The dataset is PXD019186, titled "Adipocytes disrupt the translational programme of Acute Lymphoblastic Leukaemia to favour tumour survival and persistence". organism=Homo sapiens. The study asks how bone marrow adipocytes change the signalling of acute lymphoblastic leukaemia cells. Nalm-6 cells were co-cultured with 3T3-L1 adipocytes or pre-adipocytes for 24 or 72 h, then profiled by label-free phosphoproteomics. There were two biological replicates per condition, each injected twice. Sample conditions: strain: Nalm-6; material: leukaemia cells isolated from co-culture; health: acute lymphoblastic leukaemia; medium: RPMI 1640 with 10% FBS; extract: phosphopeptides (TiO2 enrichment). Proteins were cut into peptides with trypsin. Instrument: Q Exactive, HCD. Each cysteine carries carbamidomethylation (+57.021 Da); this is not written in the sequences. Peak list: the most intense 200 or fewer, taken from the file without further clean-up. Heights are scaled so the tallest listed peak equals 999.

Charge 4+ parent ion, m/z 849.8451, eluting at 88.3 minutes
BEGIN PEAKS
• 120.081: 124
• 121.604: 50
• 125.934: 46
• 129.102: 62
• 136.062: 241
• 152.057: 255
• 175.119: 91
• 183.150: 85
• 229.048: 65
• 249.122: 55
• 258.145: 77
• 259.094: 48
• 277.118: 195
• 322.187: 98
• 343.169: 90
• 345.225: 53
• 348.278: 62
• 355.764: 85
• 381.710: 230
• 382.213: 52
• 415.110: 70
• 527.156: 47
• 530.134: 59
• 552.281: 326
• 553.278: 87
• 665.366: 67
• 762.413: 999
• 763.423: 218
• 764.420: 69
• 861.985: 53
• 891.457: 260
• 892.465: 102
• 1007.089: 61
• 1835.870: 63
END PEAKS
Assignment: FEEES[Phospho]KEPVADEEEEDSDDDVEPITEFR selected as M+2
Assignment confidence: 50%
Competing matches: FEEESKEPVADEEEEDS[Phospho]DDDVEPITEFR selected as M+2, 40%
The fragments leave the site open.
Source protein: Methylosome subunit pICln (CLNS1A, P54105) | Position in protein: 86-113 | Neutral mass: 3395.351 Da (M+2 peak)
What each peak is for the leading candidate:
Imm-F: 120.081
y1: 175.119
a2: 249.122
internal KE: 258.145
internal EE: 259.094
b2: 277.118
y2: 322.187
y6 2+: 381.710
y6 2+ 13C: 382.213
y4: 552.281
y5: 665.366
y6: 762.413
y6 13C: 763.423
y6 13C2: 764.420
y7: 891.457
y7 13C: 892.465